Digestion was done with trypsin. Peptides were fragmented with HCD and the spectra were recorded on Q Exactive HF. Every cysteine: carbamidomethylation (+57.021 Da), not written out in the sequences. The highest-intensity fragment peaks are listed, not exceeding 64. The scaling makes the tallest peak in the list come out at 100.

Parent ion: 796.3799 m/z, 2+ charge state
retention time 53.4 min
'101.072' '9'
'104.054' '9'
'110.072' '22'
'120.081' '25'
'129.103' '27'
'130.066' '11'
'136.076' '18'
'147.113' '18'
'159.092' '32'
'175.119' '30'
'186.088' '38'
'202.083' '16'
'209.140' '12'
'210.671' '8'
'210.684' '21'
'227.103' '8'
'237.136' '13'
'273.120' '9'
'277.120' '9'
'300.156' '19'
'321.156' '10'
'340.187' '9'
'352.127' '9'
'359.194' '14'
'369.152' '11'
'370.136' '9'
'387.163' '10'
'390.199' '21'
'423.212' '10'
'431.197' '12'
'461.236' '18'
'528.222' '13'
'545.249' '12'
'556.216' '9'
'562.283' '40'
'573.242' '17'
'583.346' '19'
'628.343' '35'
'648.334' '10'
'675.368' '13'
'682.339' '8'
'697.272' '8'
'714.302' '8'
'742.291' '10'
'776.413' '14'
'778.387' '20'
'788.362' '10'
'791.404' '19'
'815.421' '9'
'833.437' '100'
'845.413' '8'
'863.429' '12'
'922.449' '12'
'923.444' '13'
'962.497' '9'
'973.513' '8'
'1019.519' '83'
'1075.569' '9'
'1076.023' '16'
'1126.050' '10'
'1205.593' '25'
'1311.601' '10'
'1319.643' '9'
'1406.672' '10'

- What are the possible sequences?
  ANSNWWGTITANEK
Estimated probability: 0.99
Other contenders: -

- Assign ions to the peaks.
  - y1+, 147.113
- y3+, 390.199
- y4+, 461.236
- y5+, 562.283
- y6+, 675.368
- y7+, 776.413
- y8+, 833.437
- y9+, 1019.519
- y10+, 1205.593
- y11+, 1319.643
- y12+, 1406.672
- b2+, 186.088
- b3+, 273.120
- b4+, 387.163
- b5+, 573.242
- y1-H2O+, 129.103
- y8-H2O+, 815.421
- b4-H2O+, 369.152
- b4-NH3+, 370.136
- b5-NH3+, 556.216
- b6-NH3+, 742.291
- a5+, 545.249
- internal NS, 202.083
- Imm-W, 159.092

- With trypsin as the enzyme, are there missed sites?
  Missed cleavages: none.

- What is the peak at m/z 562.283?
  That's y5+ at m/z 562.283, in other words the last 5 residues (TANEK), charge 1+.

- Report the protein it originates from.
  Uncharacterized protein LOC116291035 (LOC116291035, A0A6P8HGC8, Actinia tenebrosa), residues 498 to 511.